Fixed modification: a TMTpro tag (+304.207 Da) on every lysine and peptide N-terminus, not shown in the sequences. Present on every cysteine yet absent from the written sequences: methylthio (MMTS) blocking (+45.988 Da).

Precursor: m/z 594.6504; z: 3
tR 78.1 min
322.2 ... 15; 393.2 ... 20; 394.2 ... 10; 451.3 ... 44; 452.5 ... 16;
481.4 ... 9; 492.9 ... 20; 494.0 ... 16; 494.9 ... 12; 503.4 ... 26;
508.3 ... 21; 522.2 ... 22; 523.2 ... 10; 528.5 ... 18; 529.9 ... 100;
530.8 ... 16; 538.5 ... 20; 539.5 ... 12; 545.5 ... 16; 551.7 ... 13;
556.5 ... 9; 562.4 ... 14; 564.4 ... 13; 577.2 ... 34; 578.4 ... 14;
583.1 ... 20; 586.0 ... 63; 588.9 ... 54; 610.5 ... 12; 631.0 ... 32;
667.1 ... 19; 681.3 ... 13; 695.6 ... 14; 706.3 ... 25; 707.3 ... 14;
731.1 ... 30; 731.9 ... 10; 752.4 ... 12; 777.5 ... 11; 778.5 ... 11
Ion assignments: y2 +FR 322.2, y3 +A 393.2, y4 +E 522.2, y6 +LA 706.3, y7 +A 777.5, b7 2+ 503.4, b10 2+ +ALA 631.0, b11 2+ +E 695.6, b12 2+ +A 731.1, b8-H2O 2+ 529.9, p-H2O 3+ 588.9, y4 isotope 523.2, y6 isotope 707.3
Proposed sequence: LENDGATALAEAFR
Est. probability: 0.90
Mods: only the fixed ones
Calculated mass: 1780.9280 Da
Precursor mass error: +0.8 ppm
Intensity explained: 43%
Backbone bonds with an ion: 5 of 13
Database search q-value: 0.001
Protein match: Ran GTPase-activating protein 1 (RANGAP1, P46060)
Precursor neutral mass: 1780.929 Da
Order taken from the database: L1-T7, L9-A10, F13-R14

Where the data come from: The sample analysed here came from Homo sapiens. Streptavidin pull-down of biotinylated proteins, on-bead LysC/trypsin digestion, TMTpro 16-plex labelling, high-pH reversed-phase fractionation into 5 fractions; nanoLC C18 on Orbitrap Fusion Lumos, SPS-MS3 reporter quantitation. Sample details: strain: neuroblastoma cell line expressing inducible ALK-BirA*; material: cells; extract: streptavidin pull-down of biotinylated proteins. Proteolytic enzyme: trypsin. Instrument: Orbitrap Fusion Lumos; fragmentation: CID. Fragment masses are of low resolution, good to about 0.5 m/z.